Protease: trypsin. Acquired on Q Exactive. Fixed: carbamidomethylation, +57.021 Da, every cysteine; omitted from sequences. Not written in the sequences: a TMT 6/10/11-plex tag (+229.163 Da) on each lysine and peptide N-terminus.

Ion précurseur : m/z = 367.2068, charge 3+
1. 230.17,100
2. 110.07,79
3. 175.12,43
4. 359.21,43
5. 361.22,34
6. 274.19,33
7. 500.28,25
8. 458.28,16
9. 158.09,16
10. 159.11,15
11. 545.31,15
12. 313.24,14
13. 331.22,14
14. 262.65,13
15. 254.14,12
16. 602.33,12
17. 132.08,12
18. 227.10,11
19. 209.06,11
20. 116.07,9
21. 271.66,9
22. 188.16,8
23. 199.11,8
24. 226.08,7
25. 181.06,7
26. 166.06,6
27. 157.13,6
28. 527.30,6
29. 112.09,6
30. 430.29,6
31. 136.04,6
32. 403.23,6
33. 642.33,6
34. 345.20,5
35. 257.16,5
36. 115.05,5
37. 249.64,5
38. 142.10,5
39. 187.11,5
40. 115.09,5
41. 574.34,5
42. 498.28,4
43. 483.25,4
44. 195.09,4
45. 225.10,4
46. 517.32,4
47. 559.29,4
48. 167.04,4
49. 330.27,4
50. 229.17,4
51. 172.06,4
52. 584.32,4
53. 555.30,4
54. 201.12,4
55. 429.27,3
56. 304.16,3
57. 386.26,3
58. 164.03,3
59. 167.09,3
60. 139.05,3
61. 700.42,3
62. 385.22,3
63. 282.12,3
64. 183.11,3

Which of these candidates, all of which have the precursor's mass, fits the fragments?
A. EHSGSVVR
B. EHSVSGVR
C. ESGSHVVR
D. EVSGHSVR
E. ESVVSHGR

Candidate D, EVSGHSVR. Matched b and y ions by option: 4 for A, 4 for B, 3 for C, 11 for D and 4 for E.

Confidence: very strong, 99%
Peak identities:
- y1, 175.12
- y2, 274.19
- y3, 361.22
- y4, 498.28
- y4++, 249.64
- y5, 555.30
- y6, 642.33
- b1, 359.21
- b2, 458.28
- b3, 545.31
- b4, 602.33
- y1-NH3, 158.09
- y2-NH3, 257.16
- b3-H2O, 527.30
- b4-H2O, 584.32
- a1, 331.22
- a2, 430.29
- a3, 517.32
- a4, 574.34
- int(VS-CO), 159.11
- int(GH-CO), 167.09
- int(VS), 187.11
- int(GH), 195.09
- int(HS), 225.10
- int(SGH), 282.12
- imm(H), 110.07
- imm(R-NH3), 112.09
- tag ion, 230.17